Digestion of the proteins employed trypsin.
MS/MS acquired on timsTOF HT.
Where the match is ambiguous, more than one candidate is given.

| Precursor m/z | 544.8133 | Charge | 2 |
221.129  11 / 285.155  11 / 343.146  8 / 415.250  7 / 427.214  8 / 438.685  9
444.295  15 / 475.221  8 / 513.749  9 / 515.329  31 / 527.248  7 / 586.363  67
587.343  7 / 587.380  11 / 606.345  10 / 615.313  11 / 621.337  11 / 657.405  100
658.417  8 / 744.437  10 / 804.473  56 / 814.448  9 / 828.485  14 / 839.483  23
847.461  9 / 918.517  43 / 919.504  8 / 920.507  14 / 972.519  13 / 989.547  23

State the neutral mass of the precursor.
The expression (m/z − 1.00728) × 2 evaluates to 1087.612 Da.

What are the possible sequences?
VANFAAAIGVR (0.99)

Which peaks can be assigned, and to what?
444.295,y(4)
515.329,y(5)
586.363,y(6)
657.405,y(7)
804.473,y(8)
918.517,y(9)
989.547,y(10)
285.155,b(3)
972.519,y(10)-NH3